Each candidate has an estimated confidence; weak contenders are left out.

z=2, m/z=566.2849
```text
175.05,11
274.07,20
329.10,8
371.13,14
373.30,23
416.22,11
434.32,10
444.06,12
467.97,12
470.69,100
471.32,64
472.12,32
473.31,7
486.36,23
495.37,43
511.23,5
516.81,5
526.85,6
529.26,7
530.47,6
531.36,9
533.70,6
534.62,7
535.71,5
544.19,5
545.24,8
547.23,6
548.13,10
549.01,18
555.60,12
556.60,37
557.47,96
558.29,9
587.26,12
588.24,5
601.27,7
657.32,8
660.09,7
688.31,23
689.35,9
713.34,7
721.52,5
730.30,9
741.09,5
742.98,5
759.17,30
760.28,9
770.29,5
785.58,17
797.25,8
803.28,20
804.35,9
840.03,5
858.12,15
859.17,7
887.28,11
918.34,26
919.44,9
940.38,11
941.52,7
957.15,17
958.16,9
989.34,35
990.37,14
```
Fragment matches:
* 175.05 = y1
* 274.07 = y2
* 587.26 = y5
* 688.31 = y6
* 803.28 = y7
* 918.34 = y8
* 989.34 = y9
* 495.37 = y9++
* 329.10 = b4
* 444.06 = b5
* 545.24 = b6
* 660.09 = b7
* 759.17 = b8
* 858.12 = b9
* 741.09 = b8-H2O
* 557.47 = p-H2O++
* 588.24 = y5 13C
* 689.35 = y6 13C
* 760.28 = b8 13C
* 804.35 = y7 13C
* 859.17 = b9 13C
* 919.44 = y8 13C
* 990.37 = y9 13C
Best candidate: AAADDTDVVVR
Conf.: very high
Modified residues: none | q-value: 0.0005 | Measured neutral mass: 1130.555 Da | Order not shown by the fragments: none

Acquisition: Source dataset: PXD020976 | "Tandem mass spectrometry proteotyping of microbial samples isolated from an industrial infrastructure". Digestion of the proteins employed trypsin. Tandem mass spectra were obtained on LTQ Orbitrap. Fragment tolerance: 0.5 m/z.